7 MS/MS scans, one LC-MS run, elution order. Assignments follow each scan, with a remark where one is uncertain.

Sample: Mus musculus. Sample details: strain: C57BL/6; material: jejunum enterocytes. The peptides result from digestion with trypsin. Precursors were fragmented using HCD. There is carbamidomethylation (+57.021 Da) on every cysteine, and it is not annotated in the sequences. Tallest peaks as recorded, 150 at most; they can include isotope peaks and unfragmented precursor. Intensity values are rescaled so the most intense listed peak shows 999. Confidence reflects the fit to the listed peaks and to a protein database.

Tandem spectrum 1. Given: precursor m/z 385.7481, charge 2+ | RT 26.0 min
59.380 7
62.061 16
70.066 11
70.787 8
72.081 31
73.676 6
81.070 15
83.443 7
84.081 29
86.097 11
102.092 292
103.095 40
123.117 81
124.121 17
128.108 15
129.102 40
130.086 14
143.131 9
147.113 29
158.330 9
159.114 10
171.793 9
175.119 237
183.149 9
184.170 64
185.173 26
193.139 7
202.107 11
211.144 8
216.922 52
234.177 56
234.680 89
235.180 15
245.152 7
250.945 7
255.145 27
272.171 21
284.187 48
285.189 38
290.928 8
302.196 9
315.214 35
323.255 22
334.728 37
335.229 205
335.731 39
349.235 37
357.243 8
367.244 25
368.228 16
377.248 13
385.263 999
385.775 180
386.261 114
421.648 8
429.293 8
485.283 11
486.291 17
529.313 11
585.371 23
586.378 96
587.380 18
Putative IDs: unidentified
Observed mass: 769.482 Da

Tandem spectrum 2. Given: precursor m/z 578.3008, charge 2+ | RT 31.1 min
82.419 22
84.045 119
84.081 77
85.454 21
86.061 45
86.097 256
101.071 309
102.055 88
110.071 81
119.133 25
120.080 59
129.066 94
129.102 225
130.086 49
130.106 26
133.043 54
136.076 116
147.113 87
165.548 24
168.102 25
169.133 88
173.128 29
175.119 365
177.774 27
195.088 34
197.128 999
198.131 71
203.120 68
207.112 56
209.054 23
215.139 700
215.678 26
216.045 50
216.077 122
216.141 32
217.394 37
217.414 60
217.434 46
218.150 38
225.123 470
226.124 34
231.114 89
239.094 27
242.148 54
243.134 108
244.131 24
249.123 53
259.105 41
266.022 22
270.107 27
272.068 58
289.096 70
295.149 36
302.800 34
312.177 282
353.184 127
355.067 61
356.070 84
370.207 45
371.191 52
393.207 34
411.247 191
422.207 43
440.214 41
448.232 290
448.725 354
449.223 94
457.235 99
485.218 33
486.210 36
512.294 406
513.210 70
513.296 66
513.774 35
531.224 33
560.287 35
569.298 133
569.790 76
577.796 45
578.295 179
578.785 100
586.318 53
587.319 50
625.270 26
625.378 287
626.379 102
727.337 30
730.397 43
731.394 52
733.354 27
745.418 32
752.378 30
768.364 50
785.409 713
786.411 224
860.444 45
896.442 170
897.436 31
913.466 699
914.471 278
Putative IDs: unknown
Observed mass: 1154.587 Da

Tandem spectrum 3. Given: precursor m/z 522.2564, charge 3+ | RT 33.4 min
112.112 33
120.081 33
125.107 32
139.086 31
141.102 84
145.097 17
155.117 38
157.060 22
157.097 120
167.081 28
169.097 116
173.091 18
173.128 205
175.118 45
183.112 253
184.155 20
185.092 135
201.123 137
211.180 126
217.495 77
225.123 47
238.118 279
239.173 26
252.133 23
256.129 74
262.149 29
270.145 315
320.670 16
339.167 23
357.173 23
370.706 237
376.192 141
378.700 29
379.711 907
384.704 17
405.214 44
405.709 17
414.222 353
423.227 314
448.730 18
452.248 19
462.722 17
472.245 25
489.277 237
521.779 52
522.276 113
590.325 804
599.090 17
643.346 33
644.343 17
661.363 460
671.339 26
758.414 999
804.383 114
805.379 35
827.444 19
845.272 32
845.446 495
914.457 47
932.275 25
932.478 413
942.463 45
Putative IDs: no confident match
Observed mass: 1563.747 Da

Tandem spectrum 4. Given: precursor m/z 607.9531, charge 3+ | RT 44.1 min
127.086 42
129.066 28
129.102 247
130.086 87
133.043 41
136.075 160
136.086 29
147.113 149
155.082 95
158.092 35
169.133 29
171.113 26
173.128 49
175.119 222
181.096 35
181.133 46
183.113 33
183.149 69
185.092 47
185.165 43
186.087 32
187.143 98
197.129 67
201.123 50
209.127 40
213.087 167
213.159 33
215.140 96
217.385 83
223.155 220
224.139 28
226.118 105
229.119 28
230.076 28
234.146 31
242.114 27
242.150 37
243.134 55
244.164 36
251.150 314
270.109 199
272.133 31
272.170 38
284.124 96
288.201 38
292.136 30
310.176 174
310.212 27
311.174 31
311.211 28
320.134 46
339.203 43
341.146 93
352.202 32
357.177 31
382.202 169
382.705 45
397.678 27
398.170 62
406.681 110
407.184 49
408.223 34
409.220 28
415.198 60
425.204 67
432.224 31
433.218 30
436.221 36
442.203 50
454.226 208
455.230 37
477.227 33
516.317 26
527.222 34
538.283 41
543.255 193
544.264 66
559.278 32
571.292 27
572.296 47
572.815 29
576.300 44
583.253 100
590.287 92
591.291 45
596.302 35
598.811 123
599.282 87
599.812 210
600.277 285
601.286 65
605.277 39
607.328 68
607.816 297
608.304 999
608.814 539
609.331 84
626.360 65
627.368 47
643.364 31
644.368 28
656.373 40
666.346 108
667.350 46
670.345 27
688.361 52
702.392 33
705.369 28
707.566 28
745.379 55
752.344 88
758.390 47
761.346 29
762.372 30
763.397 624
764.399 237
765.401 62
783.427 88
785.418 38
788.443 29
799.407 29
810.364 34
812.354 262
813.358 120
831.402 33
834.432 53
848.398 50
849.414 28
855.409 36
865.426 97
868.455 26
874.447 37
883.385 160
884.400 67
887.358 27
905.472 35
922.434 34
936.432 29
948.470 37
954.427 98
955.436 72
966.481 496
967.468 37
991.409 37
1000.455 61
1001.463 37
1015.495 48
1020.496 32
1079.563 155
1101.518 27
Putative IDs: no reliable match
Observed mass: 1820.837 Da

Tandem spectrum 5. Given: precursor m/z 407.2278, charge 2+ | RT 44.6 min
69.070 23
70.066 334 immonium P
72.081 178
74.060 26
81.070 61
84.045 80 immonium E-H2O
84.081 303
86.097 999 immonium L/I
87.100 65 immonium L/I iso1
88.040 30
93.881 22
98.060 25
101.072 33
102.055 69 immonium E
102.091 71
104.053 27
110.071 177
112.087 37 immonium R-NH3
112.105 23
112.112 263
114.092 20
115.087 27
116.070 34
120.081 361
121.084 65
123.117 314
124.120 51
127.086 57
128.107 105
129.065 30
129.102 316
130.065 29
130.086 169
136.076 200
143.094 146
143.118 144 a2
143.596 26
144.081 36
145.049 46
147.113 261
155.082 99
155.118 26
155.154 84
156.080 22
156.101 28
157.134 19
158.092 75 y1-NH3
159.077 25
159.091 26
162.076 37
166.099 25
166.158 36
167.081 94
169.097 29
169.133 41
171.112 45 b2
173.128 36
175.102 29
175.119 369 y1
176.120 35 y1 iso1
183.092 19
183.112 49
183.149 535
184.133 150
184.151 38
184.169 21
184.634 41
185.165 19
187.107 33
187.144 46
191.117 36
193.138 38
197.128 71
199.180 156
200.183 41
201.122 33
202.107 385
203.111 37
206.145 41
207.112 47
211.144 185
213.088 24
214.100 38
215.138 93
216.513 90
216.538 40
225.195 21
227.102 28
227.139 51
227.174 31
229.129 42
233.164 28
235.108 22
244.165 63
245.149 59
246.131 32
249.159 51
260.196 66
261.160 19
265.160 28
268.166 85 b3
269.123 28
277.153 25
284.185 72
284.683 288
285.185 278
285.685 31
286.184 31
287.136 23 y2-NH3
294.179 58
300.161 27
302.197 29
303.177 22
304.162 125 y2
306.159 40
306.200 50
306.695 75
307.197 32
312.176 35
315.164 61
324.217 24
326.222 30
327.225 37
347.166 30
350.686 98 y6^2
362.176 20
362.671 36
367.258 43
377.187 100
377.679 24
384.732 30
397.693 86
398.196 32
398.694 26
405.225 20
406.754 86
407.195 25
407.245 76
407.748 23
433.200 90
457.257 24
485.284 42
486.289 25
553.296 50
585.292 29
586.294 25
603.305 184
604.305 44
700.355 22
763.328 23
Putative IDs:
* LGPEIER (0.45)
Observed mass: 812.441 Da

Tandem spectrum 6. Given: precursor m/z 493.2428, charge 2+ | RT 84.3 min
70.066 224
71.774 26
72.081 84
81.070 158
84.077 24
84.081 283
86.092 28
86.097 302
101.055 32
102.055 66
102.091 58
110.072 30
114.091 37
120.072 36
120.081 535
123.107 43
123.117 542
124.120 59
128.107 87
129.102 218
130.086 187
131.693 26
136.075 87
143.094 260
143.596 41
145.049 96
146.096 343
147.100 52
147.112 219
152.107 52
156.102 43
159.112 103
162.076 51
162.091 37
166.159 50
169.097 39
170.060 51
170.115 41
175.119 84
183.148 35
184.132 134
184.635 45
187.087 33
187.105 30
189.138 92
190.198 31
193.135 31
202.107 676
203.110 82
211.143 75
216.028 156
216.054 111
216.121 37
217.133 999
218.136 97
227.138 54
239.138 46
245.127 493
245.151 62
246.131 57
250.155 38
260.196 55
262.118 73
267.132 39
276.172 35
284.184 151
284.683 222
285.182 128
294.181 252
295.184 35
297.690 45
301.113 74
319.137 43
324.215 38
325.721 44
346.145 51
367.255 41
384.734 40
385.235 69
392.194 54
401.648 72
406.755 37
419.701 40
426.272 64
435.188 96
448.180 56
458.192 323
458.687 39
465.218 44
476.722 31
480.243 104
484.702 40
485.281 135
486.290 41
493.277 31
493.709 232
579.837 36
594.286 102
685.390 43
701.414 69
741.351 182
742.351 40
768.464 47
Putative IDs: unknown
Observed mass: 984.471 Da

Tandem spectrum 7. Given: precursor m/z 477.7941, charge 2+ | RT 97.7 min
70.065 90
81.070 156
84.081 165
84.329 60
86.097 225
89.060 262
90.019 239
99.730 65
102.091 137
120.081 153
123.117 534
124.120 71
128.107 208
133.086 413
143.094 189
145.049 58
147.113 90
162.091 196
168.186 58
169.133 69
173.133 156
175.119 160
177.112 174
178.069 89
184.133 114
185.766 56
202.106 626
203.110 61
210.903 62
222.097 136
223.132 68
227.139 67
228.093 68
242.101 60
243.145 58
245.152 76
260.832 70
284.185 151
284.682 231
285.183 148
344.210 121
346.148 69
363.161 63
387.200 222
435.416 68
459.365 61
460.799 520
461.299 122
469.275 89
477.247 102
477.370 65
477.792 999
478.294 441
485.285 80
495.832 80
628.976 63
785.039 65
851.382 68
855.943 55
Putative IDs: no peptide assigned
Observed mass: 953.574 Da